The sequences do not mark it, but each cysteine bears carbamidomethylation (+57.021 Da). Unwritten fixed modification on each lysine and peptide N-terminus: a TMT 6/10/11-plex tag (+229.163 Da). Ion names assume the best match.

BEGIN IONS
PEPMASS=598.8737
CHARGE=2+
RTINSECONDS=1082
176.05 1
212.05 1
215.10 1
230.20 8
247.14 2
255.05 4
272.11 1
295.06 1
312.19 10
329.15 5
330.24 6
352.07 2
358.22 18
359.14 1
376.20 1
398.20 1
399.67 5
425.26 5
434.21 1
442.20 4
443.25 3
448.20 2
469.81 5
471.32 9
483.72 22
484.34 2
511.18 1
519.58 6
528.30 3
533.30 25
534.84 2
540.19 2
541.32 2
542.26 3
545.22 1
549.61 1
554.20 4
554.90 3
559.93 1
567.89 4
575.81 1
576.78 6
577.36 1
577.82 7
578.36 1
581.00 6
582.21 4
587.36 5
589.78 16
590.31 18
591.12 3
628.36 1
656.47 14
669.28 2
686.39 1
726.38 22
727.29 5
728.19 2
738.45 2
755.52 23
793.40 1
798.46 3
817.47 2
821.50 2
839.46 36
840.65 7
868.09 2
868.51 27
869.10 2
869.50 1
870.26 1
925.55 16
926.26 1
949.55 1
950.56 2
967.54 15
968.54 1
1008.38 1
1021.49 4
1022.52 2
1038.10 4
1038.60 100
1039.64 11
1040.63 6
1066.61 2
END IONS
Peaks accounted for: 329.15: y3 +GPR, 442.20: y4 +L, 541.32: y5 +V, 726.38: y7 +GQ, 839.46: y8 +L, 358.22: b1 +Q, 471.32: b2 +L, 528.30: b3 +G, 656.47: b4 +Q, 755.52: b5 +V, 868.51: b6 +L, 925.55: b7 +G, 255.05: y2-17, 312.19: y3-17, 425.26: y4-17, 330.24: a1, 589.78: precursor-18^2, 359.14: b1 M+1, 727.29: y7 M+1, 840.65: y8 M+1
Top candidate: QLGQVLGPR - secure, 99%
Modifications: only the fixed ones; Molecular formula: C50[13C]4H94N15[15N]O14; Monoisotopic mass: 1195.7240 Da; Error: +7.4 ppm; Explained intensity: 41%; Bond coverage: 7 of 8; From protein: Large ribosomal subunit protein uL1 (rplA, P0A7L2); Location: 126-134; Precursor neutral mass: 1195.733 Da; Specificity: one end was not made by the enzyme

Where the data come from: Sample organism: Escherichia coli. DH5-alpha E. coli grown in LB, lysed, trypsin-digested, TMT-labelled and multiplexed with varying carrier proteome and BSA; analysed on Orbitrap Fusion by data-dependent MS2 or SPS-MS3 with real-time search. The sample: strain: DH5-alpha; material: cell lysate digest; medium: LB broth. The proteins were cleaved with trypsin. Tandem mass spectra were obtained on Orbitrap Fusion by means of CID fragmentation. Fragment tolerance: 0.5 m/z.